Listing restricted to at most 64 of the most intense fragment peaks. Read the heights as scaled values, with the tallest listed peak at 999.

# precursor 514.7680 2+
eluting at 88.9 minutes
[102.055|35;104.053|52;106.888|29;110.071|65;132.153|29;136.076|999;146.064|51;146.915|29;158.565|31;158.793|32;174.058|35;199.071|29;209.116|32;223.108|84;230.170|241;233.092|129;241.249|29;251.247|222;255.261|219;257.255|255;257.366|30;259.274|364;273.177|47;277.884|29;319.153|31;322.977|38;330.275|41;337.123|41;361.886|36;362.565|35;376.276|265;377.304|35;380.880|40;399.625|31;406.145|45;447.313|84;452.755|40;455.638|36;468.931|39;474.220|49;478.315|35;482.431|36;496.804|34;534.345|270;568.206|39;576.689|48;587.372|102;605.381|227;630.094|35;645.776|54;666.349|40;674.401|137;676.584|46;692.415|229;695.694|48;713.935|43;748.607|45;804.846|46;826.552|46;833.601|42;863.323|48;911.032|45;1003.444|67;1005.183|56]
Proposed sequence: (+42.01)-MYSASAK(+229.16)
Match confidence: 99%
Molecular formula: C42[13C]4H74N9[15N]O14S; Cleavages seen: 6 of 6; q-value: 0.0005; From protein: 40S ribosomal protein S7 (MGAL_10B002301, A0A8B6BRR2); Protein positions: 1-7; Organism: Mytilus galloprovincialis; Measured neutral mass: 1027.521 Da; Stretches of unproven order: none
Identified fragments:
ion	m/z
y(1)	376.28
y(2)	447.31
y(3)	534.35
y(4)	605.38
y(5)	692.42
b(1)	174.06
b(2)	337.12
y(4)-H2O	587.37
y(5)-H2O	674.40
b(3)-H2O	406.15
a(1)	146.06
M immonium	104.05
Y immonium	136.08
cleaved tag	230.17

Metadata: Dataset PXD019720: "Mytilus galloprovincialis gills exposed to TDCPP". The sample was obtained from Mytilus galloprovincialis. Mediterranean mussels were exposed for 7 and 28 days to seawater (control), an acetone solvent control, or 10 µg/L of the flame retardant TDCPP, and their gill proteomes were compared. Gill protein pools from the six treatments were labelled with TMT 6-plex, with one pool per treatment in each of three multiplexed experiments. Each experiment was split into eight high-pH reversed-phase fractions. Conditions of this sample: run type: fraction series; material: gills; mixed conditions: control, solvent control (acetone) and TDCPP 10 µg/L at 7 and 28 days; extract: high pH reversed-phase peptide fraction; fraction: fraction 3. The proteins were cleaved with trypsin. Measured on LTQ Orbitrap Elite.